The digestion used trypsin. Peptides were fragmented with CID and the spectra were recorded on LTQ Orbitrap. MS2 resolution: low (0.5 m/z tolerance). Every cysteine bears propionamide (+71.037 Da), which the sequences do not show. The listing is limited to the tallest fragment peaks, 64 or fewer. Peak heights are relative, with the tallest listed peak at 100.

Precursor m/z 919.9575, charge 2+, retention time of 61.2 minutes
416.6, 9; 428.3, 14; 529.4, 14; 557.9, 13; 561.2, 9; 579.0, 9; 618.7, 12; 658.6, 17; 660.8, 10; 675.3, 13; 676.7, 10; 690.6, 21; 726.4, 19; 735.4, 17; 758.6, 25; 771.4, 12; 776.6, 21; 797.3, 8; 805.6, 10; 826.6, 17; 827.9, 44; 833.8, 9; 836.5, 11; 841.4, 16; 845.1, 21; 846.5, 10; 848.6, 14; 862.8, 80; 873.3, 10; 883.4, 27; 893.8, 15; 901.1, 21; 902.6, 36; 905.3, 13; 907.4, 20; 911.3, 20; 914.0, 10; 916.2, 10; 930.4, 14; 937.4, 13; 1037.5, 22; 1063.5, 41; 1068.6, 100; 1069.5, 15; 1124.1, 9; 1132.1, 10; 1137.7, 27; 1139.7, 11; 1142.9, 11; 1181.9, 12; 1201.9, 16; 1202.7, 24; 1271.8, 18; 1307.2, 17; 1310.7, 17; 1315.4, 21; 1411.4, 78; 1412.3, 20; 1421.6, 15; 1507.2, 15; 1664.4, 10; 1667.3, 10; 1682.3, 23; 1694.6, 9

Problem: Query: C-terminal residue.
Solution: It is arginine (R).

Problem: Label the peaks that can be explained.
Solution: y7 776.6; y8 905.3; y9 1068.6; y10 1181.9; y11 1310.7; y12 1411.4; y15++ 862.8; b4 428.3; b5 529.4; b6 658.6; b7 771.4; b9 1063.5; precursor-H2O++ 911.3; y9 M+1 1069.5; y12 M+1 1412.3

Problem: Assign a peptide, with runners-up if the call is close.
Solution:
1) DAKITEIYEGTSEVQR (prob. 99%)

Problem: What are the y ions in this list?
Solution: y7, y8, y9, y10, y11, y12 and y15.

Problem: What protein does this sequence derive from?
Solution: Electron transfer flavoprotein alpha/beta-subunit N-terminal domain-containing protein (CPZ25_012180, A0A4P9C9C7), residues 754 to 769 (not unique: other genes encoding it, 1).